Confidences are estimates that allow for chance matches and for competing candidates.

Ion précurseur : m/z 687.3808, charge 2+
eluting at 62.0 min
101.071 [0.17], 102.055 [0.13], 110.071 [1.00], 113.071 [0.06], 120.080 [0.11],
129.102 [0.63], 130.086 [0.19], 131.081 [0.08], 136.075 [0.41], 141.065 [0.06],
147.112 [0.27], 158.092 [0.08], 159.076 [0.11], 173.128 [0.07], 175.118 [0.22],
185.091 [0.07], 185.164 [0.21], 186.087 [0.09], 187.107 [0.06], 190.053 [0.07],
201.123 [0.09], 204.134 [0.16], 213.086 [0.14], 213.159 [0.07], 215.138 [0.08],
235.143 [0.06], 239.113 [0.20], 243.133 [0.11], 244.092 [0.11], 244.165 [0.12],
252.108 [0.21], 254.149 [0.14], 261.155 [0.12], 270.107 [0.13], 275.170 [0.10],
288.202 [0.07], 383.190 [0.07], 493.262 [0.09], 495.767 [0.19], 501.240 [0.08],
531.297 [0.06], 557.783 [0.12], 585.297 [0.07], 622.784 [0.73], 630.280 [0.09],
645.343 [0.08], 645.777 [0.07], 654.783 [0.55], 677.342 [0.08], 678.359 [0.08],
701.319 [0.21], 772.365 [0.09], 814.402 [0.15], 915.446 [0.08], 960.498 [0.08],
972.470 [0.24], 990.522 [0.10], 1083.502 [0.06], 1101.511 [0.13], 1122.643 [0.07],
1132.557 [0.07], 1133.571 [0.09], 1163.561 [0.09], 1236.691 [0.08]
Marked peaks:
147.112	y1
1122.643	y9
1236.691	y10
252.108	b2
493.262	b8^2
557.783	b9^2
129.102	y1-H2O
130.086	y1-NH3
101.071	imm(Q)
102.055	imm(E)
110.071	imm(H)
Putative peptide: HNIQLELHELK
Confidence: very strong, 99%
Alternatives: none
Modified residues: none
Theoretical neutral mass: 1372.7463 Da
Error: +0.5 ppm
Share of listed intensity explained: 30%
Bonds covered: 5 of 10
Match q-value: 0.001
Protein's organism: Sparus aurata
Observed mass: 1372.747 Da

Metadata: Species sampled: Sparus aurata. Sample conditions: material: skin mucus; treatment: hypoxia. Digested with trypsin. Note that the instrument was Q Exactive.